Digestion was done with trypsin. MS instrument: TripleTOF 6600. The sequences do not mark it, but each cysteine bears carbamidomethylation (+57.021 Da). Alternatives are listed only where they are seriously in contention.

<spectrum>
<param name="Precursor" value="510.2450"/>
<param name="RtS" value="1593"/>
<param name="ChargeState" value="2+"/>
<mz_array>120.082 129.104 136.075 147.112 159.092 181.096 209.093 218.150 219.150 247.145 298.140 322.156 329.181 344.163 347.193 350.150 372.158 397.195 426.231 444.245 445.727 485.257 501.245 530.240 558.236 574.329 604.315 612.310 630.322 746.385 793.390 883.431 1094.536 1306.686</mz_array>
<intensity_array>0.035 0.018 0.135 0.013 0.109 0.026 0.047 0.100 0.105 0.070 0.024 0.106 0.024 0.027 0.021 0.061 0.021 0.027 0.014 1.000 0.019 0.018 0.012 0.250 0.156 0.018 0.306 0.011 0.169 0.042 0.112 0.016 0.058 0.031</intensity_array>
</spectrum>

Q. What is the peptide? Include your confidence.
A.
1. EPYWPEAK (confidence 99%)

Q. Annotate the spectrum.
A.
| m/z | ion |
|---|---|
| 136.075 | imm. Y |
| 147.112 | y1 |
| 159.092 | imm. W |
| 209.093 | b2-H2O |
| 218.150 | y2 |
| 298.140 | internal PEA |
| 322.156 | internal YW-CO |
| 329.181 | y3-H2O |
| 347.193 | y3 |
| 350.150 | internal YW |
| 372.158 | b3-H2O |
| 397.195 | y6++ |
| 426.231 | y4-H2O |
| 444.245 | y4 |
| 445.727 | y7++ |
| 501.245 | p-H2O++ |
| 558.236 | b4-H2O |
| 612.310 | y5-H2O |
| 630.322 | y5 |
| 793.390 | y6 |

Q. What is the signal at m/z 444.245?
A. The peak at m/z 444.245 is assigned to y4, which represents the last 4 residues (PEAK), charge 1+.

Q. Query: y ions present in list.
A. y1, y2, y3, y4, y5, y6 and y7.

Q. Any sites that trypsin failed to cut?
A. None.

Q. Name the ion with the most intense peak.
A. m/z 444.245, ion y4, the last 4 residues (PEAK), charge 1+.